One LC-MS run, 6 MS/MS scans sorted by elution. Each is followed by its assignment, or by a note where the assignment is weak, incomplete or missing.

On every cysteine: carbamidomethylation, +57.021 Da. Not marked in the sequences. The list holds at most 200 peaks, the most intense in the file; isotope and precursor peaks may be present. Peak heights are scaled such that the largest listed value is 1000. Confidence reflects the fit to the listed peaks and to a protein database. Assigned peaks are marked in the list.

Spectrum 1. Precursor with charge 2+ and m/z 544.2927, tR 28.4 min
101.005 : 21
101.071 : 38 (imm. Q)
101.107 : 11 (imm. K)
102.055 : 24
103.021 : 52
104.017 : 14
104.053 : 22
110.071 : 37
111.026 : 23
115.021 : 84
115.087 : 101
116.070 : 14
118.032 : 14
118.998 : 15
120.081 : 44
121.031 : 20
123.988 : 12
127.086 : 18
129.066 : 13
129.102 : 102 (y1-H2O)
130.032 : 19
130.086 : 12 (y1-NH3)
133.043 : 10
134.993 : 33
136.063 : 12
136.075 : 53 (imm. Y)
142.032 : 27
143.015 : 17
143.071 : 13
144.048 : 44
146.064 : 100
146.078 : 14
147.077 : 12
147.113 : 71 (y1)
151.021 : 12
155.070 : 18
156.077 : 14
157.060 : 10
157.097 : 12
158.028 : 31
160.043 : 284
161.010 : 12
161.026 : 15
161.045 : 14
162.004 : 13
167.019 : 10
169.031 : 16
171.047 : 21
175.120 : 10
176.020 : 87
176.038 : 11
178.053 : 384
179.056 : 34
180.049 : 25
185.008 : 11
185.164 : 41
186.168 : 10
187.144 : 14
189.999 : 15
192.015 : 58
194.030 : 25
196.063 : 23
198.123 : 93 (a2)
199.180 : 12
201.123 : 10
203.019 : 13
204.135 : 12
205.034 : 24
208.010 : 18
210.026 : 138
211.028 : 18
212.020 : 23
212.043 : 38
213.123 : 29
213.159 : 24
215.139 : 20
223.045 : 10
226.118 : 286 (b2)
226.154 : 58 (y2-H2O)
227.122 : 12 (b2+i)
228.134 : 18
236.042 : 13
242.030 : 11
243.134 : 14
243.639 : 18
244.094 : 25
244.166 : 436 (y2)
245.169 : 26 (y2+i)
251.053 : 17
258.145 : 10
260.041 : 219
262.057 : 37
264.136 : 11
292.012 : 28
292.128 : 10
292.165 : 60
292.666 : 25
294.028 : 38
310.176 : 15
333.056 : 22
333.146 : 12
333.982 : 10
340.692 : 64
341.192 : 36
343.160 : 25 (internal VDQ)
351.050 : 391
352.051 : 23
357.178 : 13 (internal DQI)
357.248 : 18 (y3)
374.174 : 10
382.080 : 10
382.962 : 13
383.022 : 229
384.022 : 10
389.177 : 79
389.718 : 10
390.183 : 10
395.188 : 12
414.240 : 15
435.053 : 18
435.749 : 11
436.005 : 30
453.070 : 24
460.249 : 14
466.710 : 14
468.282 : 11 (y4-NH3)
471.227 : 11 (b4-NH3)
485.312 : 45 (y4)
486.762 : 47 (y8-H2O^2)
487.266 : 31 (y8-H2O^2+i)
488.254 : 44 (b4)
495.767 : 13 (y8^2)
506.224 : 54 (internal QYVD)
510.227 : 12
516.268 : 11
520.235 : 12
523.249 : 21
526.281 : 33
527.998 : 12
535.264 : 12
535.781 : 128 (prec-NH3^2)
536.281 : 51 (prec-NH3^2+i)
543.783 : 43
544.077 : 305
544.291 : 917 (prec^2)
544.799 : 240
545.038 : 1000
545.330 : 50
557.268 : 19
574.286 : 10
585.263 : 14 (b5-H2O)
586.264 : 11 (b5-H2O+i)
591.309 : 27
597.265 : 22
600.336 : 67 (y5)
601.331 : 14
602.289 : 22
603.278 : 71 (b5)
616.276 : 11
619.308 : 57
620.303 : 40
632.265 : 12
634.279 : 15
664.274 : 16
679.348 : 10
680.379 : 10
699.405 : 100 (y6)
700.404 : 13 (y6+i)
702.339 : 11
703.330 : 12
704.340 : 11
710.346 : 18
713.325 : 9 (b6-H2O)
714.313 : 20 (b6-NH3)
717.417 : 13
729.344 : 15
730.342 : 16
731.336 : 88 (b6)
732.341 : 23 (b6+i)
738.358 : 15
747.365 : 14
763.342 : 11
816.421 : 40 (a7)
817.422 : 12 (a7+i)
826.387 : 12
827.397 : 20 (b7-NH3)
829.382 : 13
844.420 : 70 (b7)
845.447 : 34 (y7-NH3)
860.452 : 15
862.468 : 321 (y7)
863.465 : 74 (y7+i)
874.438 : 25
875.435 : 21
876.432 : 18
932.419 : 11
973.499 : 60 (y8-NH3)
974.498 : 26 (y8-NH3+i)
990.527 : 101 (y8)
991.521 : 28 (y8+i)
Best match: PQYVDQIPK - near certain
Modifications: none
Cleavages seen: 8 of 8
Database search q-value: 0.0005
Protein match: ATP-binding cassette sub-family E member 1 (ABCE1, P61221)
Order not shown by the fragments: none

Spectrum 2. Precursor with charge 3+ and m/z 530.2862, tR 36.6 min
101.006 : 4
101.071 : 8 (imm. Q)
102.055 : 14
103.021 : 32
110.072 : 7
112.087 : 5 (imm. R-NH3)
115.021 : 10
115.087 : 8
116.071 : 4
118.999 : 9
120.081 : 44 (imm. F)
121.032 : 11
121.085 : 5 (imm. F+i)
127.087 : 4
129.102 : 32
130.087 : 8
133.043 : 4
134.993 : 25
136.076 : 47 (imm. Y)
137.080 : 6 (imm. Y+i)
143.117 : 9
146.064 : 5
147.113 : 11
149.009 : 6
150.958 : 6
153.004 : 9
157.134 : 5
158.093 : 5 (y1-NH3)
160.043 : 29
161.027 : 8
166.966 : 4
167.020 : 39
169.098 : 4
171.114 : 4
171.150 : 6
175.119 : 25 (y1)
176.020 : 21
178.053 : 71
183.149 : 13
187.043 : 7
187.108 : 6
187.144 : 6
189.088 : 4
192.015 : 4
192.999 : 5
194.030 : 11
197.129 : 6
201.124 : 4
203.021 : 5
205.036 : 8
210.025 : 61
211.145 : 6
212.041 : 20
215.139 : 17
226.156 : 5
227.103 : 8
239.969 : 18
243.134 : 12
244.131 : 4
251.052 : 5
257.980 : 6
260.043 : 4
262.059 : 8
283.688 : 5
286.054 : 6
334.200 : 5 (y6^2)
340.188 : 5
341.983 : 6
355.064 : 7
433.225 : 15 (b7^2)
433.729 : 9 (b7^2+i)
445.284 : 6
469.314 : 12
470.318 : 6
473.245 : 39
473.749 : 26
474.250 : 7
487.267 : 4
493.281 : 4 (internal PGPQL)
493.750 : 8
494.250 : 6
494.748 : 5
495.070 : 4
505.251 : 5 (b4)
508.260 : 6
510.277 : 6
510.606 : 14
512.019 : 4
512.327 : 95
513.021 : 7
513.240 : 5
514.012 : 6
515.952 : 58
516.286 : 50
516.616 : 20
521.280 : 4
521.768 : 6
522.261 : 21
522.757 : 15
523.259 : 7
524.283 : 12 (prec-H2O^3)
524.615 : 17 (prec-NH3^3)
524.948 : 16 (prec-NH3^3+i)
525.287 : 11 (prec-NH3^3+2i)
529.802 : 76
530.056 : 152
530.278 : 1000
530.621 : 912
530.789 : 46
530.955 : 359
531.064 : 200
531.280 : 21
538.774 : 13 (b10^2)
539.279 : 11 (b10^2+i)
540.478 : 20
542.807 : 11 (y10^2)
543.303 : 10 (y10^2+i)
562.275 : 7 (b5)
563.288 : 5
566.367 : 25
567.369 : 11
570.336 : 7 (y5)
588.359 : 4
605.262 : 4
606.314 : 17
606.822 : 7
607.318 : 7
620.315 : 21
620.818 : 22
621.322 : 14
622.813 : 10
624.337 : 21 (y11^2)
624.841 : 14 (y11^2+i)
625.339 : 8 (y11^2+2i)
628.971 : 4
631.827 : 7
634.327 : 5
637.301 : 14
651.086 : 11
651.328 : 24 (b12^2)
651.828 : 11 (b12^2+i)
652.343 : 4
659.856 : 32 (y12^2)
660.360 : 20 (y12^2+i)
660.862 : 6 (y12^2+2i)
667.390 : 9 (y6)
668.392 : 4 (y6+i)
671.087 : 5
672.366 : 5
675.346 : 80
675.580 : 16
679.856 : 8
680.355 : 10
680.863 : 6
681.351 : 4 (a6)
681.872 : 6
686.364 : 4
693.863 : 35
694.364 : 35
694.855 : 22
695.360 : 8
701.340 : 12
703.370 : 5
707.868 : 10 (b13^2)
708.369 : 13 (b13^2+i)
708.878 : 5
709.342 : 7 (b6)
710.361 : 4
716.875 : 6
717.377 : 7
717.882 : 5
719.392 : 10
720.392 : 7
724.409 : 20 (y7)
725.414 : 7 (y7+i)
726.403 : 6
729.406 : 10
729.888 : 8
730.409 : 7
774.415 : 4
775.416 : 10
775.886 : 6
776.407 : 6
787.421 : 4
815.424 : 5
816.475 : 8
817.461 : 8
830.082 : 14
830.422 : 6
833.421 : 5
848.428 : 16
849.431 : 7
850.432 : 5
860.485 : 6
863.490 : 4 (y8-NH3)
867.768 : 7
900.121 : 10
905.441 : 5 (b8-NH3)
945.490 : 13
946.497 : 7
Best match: [Carbamyl]-ARAYGFRGPGPQLR - toss-up

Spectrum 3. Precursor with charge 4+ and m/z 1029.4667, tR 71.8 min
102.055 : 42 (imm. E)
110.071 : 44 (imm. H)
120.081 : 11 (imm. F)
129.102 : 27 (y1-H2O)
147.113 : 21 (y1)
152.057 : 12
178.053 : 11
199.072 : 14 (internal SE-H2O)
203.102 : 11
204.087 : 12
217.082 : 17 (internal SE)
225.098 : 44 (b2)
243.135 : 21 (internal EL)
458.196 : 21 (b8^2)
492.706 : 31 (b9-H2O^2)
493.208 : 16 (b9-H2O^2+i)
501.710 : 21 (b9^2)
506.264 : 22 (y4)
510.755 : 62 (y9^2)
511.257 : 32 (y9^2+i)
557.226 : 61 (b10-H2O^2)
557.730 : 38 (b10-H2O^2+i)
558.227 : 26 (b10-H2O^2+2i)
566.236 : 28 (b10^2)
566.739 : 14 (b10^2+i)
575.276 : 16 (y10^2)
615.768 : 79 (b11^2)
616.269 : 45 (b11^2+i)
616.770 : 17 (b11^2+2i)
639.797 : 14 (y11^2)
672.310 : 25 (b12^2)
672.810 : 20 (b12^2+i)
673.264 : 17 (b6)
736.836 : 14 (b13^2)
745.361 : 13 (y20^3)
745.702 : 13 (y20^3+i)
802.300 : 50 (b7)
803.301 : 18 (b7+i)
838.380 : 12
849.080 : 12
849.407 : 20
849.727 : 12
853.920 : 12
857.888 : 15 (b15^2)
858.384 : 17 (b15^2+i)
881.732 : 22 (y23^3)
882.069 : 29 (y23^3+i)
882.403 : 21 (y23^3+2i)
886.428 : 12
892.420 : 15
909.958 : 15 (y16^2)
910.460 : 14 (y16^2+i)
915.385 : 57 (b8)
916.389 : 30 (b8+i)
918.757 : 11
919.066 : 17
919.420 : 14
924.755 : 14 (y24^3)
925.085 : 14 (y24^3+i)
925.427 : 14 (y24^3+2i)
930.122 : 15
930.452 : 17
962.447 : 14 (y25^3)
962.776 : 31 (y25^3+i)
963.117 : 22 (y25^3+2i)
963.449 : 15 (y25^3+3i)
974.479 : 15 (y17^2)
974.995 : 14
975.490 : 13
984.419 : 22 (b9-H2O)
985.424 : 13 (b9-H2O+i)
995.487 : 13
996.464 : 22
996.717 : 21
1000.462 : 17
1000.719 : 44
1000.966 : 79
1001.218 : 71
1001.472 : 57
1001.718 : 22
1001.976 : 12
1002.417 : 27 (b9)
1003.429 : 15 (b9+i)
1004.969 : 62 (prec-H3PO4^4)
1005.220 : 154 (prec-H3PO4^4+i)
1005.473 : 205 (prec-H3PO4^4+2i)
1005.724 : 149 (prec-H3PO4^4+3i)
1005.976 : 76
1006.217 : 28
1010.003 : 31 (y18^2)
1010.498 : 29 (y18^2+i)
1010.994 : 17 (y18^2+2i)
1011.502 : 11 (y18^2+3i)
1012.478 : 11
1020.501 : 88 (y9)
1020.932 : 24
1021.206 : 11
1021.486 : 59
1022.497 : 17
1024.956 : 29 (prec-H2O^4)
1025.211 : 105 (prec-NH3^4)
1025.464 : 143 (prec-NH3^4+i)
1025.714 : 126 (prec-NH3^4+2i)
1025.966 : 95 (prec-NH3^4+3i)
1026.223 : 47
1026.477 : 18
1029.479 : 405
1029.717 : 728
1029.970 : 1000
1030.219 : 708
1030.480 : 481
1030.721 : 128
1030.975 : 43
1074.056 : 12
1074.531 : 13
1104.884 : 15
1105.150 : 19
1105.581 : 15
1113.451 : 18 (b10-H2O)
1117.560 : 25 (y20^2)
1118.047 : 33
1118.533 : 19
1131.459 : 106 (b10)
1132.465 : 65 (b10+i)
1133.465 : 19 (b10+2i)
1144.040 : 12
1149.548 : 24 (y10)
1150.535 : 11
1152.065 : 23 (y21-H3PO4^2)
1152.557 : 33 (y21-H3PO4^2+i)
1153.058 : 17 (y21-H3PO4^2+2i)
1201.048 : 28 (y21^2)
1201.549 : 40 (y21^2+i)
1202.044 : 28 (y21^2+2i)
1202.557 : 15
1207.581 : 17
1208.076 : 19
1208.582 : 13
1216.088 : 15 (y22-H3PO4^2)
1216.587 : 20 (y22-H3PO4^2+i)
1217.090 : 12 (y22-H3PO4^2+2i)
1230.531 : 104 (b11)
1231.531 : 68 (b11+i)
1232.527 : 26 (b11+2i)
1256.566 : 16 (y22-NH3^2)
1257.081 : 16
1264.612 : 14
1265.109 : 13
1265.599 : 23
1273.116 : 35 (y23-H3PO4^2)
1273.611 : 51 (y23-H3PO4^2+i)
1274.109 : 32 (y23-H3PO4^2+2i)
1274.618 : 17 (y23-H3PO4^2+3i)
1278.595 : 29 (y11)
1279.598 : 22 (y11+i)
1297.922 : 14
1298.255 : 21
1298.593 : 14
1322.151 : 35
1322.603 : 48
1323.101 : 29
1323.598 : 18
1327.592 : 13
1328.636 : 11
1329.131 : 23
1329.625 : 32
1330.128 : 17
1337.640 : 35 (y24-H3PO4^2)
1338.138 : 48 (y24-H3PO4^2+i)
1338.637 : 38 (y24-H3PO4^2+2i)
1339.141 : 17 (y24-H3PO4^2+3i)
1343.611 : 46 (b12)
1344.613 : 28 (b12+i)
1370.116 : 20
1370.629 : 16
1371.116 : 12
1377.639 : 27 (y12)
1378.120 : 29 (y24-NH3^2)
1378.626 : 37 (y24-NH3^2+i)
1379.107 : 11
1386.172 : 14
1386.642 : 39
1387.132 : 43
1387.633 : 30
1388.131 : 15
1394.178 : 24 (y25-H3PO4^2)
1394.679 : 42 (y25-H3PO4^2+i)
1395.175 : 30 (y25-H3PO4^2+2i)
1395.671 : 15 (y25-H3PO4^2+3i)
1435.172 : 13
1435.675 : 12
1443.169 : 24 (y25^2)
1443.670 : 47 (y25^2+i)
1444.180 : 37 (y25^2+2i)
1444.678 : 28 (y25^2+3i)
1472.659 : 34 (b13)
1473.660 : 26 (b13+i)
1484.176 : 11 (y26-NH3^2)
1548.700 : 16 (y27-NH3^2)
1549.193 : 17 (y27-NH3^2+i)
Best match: HSGFEDELSEVLENQS[Phospho]SQAELKEAVEEPSSKDVMEK - likely or HSGFEDELSEVLENQSS[Phospho]QAELKEAVEEPSSKDVMEK - long shot
These differ only in where the modification sits.
Protein match: Chromogranin-A (CHGA, P10645)

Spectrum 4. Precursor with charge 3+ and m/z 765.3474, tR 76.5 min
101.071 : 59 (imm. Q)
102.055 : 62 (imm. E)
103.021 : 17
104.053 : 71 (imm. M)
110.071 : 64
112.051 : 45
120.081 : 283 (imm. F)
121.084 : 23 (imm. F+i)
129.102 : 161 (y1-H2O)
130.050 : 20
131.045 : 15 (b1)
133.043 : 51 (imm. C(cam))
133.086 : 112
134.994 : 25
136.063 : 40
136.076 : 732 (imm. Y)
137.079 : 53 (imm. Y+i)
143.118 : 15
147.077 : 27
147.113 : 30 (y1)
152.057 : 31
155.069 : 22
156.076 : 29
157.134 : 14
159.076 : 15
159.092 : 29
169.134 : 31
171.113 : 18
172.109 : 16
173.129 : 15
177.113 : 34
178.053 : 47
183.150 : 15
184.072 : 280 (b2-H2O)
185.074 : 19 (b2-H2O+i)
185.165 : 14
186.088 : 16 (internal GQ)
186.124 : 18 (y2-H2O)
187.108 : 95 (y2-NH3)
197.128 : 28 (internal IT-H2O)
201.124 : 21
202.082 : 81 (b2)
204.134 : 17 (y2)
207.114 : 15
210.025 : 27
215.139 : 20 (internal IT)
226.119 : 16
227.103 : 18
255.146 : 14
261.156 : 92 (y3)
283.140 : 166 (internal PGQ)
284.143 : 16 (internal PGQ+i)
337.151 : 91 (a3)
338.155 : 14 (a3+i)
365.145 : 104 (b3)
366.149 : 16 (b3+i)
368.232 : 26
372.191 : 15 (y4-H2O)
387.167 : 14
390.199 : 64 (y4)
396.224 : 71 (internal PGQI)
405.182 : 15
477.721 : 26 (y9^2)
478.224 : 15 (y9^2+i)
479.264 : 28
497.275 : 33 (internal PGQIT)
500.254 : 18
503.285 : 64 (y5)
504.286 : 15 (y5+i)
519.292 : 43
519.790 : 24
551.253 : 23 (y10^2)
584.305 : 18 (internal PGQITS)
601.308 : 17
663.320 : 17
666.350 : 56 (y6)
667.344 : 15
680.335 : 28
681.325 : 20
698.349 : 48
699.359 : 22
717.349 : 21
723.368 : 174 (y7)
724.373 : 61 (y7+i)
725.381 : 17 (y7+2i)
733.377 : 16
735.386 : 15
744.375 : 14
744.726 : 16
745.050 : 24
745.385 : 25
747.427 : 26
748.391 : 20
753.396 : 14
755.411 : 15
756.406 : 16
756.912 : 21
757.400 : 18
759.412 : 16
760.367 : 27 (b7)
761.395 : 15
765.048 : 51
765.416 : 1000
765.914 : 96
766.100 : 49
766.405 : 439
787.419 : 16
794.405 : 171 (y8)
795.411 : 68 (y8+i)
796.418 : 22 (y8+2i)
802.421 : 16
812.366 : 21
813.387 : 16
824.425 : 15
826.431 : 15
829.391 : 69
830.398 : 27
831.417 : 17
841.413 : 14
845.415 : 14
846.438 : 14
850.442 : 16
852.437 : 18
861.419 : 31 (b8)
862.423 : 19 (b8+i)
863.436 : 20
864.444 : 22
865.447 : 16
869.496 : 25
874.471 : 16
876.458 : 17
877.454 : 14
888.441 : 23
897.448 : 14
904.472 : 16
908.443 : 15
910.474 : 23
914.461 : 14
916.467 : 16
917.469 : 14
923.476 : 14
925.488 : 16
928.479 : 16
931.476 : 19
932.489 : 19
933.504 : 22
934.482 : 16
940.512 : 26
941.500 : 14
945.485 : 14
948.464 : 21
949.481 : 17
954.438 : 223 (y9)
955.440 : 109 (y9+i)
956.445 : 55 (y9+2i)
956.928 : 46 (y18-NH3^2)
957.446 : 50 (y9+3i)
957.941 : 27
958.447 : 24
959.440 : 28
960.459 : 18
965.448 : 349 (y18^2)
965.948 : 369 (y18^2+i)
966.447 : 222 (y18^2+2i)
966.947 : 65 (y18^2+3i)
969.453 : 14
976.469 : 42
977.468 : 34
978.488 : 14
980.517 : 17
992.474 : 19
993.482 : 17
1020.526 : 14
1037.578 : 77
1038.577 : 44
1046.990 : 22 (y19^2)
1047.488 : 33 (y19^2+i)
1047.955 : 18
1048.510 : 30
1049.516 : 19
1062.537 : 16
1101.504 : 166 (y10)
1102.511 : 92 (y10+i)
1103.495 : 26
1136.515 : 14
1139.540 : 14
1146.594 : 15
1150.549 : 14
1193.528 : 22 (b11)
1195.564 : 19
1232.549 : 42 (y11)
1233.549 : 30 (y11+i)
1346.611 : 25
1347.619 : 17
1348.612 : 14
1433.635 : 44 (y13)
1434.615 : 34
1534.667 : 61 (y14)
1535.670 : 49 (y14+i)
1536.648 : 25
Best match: [Carbamyl]-SAYPGQITSNMFCAGYLEGGK - very likely
Modifications: carbamylation on the N-terminus
Cleavages seen: 16 of 20
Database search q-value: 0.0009
Protein match: Serine protease 1 (PRSS1, P00760)
Order not shown by the fragments: P4-I7, S9-N10

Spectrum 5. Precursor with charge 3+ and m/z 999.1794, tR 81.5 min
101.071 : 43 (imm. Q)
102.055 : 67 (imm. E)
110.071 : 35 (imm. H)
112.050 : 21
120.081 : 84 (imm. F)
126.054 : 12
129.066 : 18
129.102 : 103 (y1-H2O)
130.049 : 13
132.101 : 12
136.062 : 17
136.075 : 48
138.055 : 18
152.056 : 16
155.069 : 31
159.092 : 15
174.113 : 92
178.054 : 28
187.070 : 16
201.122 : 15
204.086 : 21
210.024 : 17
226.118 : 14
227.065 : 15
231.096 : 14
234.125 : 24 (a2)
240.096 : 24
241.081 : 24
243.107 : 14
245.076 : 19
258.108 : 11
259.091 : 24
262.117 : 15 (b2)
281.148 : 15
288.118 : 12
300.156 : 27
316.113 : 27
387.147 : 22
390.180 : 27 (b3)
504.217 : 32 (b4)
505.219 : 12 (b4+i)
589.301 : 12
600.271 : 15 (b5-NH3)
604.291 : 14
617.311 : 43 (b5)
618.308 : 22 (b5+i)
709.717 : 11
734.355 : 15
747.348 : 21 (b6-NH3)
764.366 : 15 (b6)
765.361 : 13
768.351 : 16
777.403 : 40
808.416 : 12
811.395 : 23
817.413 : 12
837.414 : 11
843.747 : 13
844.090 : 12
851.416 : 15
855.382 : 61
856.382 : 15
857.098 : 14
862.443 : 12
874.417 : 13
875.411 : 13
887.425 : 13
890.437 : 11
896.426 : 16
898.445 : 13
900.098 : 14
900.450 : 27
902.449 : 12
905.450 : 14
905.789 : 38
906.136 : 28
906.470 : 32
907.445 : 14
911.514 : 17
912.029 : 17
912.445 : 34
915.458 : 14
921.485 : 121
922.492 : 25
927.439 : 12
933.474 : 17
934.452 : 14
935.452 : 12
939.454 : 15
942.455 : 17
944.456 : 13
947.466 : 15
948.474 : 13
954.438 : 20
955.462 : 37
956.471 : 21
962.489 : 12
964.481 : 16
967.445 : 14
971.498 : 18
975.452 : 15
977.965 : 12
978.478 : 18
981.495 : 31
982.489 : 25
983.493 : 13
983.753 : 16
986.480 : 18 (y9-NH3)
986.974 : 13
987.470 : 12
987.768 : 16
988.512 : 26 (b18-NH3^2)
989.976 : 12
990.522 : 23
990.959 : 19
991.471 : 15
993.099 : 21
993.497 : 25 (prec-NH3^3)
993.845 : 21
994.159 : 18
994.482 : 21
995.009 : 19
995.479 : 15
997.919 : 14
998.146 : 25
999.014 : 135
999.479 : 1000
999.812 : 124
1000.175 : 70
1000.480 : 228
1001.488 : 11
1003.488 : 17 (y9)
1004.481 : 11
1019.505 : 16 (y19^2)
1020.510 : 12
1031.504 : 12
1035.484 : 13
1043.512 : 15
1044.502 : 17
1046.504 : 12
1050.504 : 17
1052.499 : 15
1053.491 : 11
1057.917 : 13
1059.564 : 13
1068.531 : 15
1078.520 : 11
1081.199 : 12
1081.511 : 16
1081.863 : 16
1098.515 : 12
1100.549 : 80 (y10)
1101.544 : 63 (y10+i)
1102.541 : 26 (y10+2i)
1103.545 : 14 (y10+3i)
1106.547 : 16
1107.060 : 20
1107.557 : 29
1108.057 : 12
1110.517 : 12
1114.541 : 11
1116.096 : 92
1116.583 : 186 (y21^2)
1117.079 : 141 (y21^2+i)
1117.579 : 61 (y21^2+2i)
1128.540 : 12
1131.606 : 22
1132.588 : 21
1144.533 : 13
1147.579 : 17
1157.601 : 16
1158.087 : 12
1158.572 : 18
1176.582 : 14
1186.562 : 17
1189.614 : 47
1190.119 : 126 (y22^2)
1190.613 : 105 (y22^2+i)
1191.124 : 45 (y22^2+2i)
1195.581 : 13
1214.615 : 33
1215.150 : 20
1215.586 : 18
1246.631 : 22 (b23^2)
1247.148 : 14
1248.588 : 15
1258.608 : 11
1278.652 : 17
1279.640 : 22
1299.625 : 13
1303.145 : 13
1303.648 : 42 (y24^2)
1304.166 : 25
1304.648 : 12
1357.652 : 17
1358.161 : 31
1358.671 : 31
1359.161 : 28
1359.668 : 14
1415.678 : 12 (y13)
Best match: NFQNIFPPSATLHLSN[Deamidated]IPPSVSEEDLK - toss-up or NFQNIFPPSATLHLSNIPPSVSEEDLK at M+1 - long shot
Either deamidation, or the instrument picked a heavier isotope.

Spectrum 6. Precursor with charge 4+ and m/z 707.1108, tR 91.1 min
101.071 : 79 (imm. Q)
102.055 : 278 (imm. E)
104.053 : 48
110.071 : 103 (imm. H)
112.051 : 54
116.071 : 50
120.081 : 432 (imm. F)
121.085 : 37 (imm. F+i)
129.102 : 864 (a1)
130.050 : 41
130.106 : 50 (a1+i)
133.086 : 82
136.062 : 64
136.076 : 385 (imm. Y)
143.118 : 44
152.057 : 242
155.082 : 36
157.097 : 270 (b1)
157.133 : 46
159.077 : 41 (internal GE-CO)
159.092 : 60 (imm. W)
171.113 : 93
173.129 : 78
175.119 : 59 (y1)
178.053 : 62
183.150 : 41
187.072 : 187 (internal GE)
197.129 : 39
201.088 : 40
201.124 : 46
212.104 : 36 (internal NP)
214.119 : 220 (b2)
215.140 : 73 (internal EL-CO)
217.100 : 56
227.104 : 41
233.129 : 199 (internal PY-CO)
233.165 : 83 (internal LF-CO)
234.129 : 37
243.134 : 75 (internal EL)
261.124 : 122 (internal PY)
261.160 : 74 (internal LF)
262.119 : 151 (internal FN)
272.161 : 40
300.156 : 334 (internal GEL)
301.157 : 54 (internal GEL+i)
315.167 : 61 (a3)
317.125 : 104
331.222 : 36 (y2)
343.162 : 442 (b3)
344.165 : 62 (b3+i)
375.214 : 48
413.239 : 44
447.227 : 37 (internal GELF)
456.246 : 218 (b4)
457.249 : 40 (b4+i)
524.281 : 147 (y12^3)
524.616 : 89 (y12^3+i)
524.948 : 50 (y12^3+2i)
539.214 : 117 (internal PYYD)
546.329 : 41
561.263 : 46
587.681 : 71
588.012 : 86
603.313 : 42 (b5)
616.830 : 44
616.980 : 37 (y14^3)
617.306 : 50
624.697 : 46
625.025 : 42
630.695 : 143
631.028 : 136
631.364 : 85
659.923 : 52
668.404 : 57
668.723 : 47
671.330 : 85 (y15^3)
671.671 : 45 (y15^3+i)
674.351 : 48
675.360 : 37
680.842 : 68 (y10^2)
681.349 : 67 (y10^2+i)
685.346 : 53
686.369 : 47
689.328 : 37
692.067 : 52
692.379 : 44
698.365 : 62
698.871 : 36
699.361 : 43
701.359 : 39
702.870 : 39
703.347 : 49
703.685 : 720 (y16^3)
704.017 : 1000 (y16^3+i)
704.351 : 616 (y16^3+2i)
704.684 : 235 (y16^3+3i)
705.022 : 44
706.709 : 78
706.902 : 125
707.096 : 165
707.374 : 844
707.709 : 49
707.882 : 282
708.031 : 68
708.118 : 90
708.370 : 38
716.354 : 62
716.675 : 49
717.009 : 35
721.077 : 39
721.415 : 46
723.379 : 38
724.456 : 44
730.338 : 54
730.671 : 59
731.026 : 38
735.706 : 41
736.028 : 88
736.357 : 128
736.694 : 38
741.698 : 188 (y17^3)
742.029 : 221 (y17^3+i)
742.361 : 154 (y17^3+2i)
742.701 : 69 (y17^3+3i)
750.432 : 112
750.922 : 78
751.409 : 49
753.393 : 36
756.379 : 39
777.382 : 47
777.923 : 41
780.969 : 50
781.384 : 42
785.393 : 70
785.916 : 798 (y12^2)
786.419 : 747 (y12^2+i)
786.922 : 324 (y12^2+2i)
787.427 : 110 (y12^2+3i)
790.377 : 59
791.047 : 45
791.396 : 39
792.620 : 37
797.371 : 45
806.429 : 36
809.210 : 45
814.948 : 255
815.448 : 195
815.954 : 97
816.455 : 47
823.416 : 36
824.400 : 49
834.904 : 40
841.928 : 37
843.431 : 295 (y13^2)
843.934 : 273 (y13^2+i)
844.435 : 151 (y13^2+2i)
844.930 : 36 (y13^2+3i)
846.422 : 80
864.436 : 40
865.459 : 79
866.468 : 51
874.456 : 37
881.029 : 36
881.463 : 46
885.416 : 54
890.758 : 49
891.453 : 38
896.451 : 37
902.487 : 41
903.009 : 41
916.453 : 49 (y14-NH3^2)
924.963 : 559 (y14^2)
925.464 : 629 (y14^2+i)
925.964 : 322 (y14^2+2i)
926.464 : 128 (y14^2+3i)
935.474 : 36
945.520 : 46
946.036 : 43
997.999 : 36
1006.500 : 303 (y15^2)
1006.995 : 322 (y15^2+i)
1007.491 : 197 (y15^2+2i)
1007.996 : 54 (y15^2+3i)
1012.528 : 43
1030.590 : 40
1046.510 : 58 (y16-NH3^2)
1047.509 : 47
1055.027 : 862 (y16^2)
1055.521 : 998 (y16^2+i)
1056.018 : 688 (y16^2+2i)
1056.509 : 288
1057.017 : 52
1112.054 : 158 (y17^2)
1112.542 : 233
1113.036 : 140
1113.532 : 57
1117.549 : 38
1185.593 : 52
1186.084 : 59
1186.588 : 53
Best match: [Carbamyl]-LGELFNPYYDPLQWKSSHFERR - very likely
Modifications: carbamylation on the N-terminus
Cleavages seen: 13 of 21
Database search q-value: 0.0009
Protein match: Secretogranin-1 (CHGB, P05060)
Order not shown by the fragments: P11-L12, Q13-E20

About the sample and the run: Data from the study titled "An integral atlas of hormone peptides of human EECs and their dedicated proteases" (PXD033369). Taxon: Homo sapiens. Human ileum-derived organoids with doxycycline-inducible NEUROG3 were differentiated into enteroendocrine cells to study prohormone processing. CRISPR-Cas9 knockouts of hormone-processing proteases (PCSK1, PCSK2, PCSK1/PCSK2, CPE, CPB1 and others) were compared with parental and wild-type sibling clones by peptidomics of intracellular lysates and stimulated secretomes, in technical triplicates. Lysates: urea lysis, methanol/chloroform peptide extraction; supernatants acidified. Reduction/alkylation, Oasis HLB SPE. Nano-LC C18 (Poroshell 50 cm), 95 min gradient, Orbitrap Exploris 480 DDA, stepped HCD. Experimental condition: genotype: CPE knockout. enzyme=trypsin. Spectra from Orbitrap Exploris 480.